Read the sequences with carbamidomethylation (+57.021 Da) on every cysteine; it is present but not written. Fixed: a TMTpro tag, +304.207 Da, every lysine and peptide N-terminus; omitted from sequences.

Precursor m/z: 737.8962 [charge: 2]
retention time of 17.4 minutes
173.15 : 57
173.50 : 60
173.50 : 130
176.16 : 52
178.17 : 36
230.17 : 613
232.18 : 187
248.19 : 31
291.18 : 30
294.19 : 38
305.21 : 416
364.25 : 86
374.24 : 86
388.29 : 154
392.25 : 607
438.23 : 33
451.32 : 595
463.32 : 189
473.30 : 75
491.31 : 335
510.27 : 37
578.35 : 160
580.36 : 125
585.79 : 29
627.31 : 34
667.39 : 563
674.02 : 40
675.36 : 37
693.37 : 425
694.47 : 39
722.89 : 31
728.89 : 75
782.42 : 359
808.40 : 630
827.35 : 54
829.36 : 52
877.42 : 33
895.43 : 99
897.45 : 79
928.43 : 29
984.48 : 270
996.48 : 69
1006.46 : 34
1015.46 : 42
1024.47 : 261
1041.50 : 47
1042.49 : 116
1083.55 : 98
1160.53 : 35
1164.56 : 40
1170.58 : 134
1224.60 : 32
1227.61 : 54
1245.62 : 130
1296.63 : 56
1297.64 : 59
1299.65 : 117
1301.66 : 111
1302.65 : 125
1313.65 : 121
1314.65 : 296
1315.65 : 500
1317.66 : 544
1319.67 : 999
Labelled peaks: 451.32 [y1+ +K]; 580.36 [y2+ +E]; 667.39 [y3+ +S]; 782.42 [y4+ +D]; 897.45 [y5+ +D]; 984.48 [y6+ +S]; 1083.55 [y7+ +V]; 392.25 [b1+ +S]; 491.31 [b2+ +V]; 578.35 [b3+ +S]; 693.37 [b4+ +D]; 808.40 [b5+ +D]; 895.43 [b6+ +S]; 1024.47 [b7+ +E]; 473.30 [b2-H2O+]; 675.36 [b4-H2O+]; 877.42 [b6-H2O+]; 1006.46 [b7-H2O+]; 364.25 [a1+]; 463.32 [a2+]; 996.48 [a7+]; 728.89 [precursor-H2O++]; 305.21 [intact tag]
Rank 1: SVSDDSEK
Confidence: confident, 99%
Elemental formula: C49[13C]14H105N11[15N]4O24
Matched intensity: 51%
Cleavages seen: 7 of 7
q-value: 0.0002
Protein match: Cullin-3 (Cul3, B5DF89)
Location: 445-452
Neutral mass: 1473.778 Da
Order not fixed by the main ion series: none

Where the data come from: Organism: Rattus norvegicus. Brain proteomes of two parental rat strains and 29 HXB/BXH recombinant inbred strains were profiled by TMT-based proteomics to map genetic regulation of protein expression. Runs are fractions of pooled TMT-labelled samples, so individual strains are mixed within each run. Whole brain lysed in urea, Lys-C and trypsin digestion, 11-plex or 16-plex TMT labelling, offline basic reversed-phase fractionation, acidic LC-MS/MS on Orbitrap Fusion. The sample: material: whole brain. Digestion of the proteins employed trypsin. Acquired on Orbitrap Fusion with HCD.